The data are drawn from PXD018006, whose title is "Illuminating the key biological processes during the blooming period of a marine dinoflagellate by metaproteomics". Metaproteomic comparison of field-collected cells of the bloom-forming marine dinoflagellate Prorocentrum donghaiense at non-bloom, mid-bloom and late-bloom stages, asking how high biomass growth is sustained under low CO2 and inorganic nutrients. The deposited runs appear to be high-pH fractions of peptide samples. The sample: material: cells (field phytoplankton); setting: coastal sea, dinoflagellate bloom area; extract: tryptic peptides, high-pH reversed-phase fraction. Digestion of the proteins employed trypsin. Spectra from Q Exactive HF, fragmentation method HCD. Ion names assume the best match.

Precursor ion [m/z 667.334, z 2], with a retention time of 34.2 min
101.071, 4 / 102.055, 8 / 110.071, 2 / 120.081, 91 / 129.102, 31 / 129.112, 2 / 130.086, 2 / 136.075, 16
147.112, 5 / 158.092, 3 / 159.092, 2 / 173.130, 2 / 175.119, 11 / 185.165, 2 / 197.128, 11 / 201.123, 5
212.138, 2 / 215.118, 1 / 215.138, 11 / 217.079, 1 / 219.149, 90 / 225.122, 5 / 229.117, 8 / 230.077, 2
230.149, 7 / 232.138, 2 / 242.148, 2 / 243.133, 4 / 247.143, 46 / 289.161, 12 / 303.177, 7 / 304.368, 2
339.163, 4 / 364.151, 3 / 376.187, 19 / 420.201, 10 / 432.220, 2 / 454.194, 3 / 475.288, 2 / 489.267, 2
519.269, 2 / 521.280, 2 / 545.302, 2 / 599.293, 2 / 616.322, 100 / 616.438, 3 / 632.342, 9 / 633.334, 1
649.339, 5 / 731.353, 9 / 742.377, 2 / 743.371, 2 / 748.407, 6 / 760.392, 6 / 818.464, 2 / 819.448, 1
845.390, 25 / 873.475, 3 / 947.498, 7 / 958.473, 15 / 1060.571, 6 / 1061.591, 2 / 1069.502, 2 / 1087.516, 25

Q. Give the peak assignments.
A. 175.119 (y1) | 232.138 (y2) | 289.161 (y3) | 420.201 (y4) | 519.269 (y5) | 616.322 (y6) | 731.353 (y7) | 845.390 (y8) | 958.473 (y9) | 1087.516 (y10) | 247.143 (b2) | 376.187 (b3) | 489.267 (b4) | 158.092 (y1-NH3) | 599.293 (y6-NH3) | 1069.502 (y10-H2O) | 219.149 (a2) | 197.128 (int(PV)) | 201.123 (int(VE-CO)) | 215.138 (int(EL-CO)) | 225.122 (int(EL-H2O)) | 229.117 (int(VE)) | 230.077 (int(ND)) | 243.133 (int(EL)) | 102.055 (imm E) | 120.081 (imm F) | 129.112 (imm R)

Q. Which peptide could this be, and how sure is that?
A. FVELNDPVMGGR [0.99]